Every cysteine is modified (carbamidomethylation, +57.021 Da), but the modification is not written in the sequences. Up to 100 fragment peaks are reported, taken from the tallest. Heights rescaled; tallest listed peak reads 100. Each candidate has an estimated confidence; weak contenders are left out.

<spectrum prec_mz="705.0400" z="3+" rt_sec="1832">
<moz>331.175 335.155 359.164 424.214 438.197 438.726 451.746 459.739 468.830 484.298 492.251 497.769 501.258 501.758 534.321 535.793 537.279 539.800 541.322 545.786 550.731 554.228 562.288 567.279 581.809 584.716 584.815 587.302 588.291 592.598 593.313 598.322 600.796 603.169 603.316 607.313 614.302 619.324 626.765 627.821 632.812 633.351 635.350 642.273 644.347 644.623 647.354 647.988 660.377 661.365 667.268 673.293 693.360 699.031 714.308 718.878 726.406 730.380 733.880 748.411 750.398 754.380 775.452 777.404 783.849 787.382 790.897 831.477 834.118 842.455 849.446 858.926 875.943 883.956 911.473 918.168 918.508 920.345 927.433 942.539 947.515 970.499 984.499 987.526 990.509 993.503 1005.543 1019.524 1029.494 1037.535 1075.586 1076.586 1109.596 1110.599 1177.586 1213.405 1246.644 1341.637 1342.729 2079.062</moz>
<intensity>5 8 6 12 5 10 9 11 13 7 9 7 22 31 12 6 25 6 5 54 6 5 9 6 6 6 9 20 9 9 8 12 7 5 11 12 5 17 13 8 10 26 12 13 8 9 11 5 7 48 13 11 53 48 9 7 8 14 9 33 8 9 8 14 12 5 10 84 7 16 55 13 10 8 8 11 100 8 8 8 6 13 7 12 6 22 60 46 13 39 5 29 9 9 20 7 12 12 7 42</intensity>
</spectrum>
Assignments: 661.365 = y5; 831.477 = y7 +GL; 918.508 = y8 +S; 1005.543 = y9 +S; 1076.586 = y10 +A; 733.880 = y14(2+); 484.298 = b4; 647.354 = b5 +Y; 748.411 = b6 +T; 849.446 = b7 +T; 1037.535 = b9 +ST; 790.897 = b15(2+); 883.956 = b16(2+) +W; 644.347 = y5-NH3; 987.526 = y9-H2O; 1246.644 = y12-H2O; 730.380 = b6-H2O; 459.739 = b8-H2O(2+); 1019.524 = b9-H2O; 545.786 = b10-H2O(2+); 1177.586 = b11-H2O; 632.812 = b12-H2O(2+); 699.031 = prec-H2O(3+)
Possible sequences:
#1 IRVDYTTSTASSGLQWLSK (very high, 99%)
Modifications: none
Chemical formula: C93H149N25O31
Calculated monoisotopic mass: 2112.0851 Da
Precursor mass error: +6.2 ppm
Cleavages seen: 11 of 18
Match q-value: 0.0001
Order taken from the database: I1-D4, S8-T9, G13-L14, L17-K19

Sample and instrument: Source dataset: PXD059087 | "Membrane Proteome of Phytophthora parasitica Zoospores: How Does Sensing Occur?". Biological source: Phytophthora nicotianae. Recorded for this sample: material: zoospore flagella membrane fraction; time: zoospore stage; medium: V8 liquid medium, then 2% water agar for 7 days, zoospores released in water; extract: membrane-enriched (Mem-PER), SDS-PAGE gel band in-gel tryptic digest. The proteins had been digested by trypsin. Spectra were acquired on timsTOF Pro.